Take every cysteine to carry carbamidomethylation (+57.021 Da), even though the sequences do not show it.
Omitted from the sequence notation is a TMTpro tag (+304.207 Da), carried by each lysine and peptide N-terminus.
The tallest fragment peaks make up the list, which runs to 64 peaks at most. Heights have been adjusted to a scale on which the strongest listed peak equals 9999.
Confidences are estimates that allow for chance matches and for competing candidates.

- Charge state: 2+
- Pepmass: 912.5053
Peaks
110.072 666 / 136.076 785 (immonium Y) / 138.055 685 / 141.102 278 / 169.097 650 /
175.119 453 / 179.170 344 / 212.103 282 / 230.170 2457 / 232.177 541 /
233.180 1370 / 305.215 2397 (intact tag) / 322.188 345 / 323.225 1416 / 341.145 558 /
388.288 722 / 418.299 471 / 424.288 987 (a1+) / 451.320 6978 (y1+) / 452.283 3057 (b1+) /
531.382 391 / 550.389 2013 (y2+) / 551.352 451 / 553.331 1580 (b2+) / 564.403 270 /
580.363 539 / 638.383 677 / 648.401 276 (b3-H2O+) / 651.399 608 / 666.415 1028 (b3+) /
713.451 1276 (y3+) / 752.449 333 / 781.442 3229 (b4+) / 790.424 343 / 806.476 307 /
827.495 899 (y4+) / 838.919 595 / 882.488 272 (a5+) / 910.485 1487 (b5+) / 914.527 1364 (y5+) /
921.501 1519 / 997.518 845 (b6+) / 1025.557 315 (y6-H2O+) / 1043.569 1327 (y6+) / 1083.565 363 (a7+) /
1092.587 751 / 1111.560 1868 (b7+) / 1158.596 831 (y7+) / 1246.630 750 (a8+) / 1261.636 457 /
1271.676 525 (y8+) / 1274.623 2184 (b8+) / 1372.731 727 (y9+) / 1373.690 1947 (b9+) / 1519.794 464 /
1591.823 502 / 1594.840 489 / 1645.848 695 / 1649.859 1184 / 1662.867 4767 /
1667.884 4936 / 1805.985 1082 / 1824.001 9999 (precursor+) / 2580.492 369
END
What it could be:
1. FTLDESNYVK | 99%
Formula: C71[13C]14H132N14[15N]4O25
Monoisotopic mass: 1822.9962 Da
Mass error: -0.1 ppm
Cleavages seen: 9 of 9
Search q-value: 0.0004
Source protein: acireductone dioxygenase (Fe(2+)-requiring) (ADI1, A0A9F2NQ64)
Measured neutral mass: 1822.996 Da
Order not shown by the fragments: none

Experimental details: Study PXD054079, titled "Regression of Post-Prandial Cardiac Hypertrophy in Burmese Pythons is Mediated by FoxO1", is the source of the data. The sample was obtained from Python bivittatus. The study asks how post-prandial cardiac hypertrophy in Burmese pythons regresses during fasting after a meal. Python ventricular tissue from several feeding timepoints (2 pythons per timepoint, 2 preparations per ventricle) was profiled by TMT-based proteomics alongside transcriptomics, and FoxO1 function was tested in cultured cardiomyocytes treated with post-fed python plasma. Recorded for this sample: material: heart ventricle tissue; mixed: pooled feeding timepoints (TMT multiplex). Digested with trypsin. The mass spectrometer was Q Exactive HF-X. Fragment peaks have been charge-reduced to 1+ wherever their charge could be determined.